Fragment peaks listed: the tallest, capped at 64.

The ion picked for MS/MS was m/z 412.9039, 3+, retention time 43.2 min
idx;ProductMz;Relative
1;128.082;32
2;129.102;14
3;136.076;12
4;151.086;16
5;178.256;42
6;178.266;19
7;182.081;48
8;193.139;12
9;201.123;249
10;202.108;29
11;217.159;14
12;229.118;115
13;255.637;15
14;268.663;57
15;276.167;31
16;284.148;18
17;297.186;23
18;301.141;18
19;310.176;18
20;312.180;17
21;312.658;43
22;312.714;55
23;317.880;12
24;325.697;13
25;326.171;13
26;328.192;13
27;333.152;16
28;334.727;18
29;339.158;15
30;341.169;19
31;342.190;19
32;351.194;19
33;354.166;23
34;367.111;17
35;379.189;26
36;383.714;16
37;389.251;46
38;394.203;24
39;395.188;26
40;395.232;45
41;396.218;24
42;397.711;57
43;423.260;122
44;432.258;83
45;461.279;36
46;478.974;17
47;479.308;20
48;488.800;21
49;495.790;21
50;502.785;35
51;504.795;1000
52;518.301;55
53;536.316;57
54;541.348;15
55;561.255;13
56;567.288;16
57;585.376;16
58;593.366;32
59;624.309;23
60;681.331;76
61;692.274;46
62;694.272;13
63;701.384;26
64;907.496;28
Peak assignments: 276.167 [y2 +TR] | 389.251 [y3 +I] | 536.316 [y4 +F] | 268.663 [y4(2+)] | 461.279 [y8(2+)] | 504.795 [y9(2+) +S] | 229.118 [b2 +DI] | 701.384 [b7] | 351.194 [b7(2+)] | 495.790 [y9-H2O(2+)] | 342.190 [b7-H2O(2+)] | 201.123 [a2]
Sequence: DISGKTVFITR
Assignment confidence: near certain
Elemental formula: C55H93N15O17; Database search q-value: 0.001; Taxon: Homo sapiens

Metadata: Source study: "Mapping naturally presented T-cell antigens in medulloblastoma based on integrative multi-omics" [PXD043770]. The sample was obtained from Homo sapiens. Immunopeptidomics atlas of medulloblastoma: HLA class I and class II peptides were immunoprecipitated from tumors of patients and sequenced by LC-MS/MS to find tumor-associated antigens, compared against a benign immunopeptidome database and integrated with transcriptomic and epigenetic data. Each tumor gives HLA class I and, for some, class II eluates, often with repeated injections. Sample details: material: brain tumor tissue; clinical group: medulloblastoma; extract: HLA class I immunoprecipitation (W6/32). The experiment did not involve protease digestion of the sample. The peptide ions were fragmented by CID; the mass spectrometer was Orbitrap Fusion Lumos.